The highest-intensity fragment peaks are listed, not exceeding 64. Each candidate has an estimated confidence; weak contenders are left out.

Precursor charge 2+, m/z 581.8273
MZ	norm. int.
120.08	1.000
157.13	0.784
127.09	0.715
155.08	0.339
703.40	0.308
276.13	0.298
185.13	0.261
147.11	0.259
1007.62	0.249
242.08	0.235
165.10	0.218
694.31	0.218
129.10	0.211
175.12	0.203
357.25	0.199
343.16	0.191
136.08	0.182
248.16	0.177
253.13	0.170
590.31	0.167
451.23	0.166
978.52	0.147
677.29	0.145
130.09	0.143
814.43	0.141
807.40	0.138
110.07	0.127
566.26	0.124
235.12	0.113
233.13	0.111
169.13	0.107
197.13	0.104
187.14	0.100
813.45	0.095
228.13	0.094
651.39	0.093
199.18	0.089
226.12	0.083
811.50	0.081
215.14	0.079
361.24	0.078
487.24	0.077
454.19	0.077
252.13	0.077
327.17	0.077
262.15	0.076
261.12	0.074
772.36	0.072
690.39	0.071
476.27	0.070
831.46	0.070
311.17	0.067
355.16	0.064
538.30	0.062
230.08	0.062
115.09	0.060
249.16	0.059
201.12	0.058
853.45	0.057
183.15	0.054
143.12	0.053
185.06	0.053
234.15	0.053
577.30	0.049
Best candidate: AIFQINDITK (99%)
Matched intensity: 40%
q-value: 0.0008
Assigned peaks:
m/z 120.08: imm F
m/z 129.10: y1-H2O
m/z 130.09: y1-NH3
m/z 147.11: y1
m/z 157.13: a2
m/z 185.13: b2
m/z 248.16: y2
m/z 343.16: IND internal
m/z 361.24: y3
m/z 476.27: y4
m/z 590.31: y5
m/z 703.40: y6
m/z 813.45: y7-H2O
m/z 814.43: y7-NH3
m/z 831.46: y7
m/z 978.52: y8

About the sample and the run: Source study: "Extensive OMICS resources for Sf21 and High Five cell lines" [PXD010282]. Species in the dataset: Spodoptera frugiperda and Trichoplusia ni. The digestion used trypsin. Fragment peaks have been charge-reduced to 1+ wherever their charge could be determined.